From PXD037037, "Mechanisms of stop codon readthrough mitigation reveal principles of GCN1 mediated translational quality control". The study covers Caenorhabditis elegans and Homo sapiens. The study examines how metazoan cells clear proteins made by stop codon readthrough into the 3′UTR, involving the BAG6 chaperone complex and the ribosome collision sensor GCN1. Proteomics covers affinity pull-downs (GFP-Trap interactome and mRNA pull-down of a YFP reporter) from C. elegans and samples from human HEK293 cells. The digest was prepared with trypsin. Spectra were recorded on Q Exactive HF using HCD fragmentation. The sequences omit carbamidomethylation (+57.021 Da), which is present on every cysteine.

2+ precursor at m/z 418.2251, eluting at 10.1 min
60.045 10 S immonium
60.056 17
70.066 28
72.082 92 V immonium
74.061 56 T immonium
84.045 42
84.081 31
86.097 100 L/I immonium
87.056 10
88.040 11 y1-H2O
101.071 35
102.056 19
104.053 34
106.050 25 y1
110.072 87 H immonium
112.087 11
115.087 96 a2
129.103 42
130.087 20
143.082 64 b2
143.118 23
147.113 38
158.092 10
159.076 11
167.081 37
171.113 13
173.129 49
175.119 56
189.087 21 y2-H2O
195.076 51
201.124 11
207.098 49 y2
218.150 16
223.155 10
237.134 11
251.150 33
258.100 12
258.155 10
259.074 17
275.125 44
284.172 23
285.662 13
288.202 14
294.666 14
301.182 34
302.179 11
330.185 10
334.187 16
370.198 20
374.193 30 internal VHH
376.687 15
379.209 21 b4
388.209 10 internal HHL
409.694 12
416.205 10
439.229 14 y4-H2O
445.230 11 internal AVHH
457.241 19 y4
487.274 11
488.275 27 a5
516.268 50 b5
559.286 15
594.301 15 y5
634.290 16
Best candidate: AAVHHLTS
Match probability: 99%
Modifications: none; Formula: C36H58N12O11; Matched intensity: 45%; From protein: Dihydropteridine reductase (qdpr-1, Q9XVJ3); Organism: Caenorhabditis elegans; Precursor neutral mass: 834.436 Da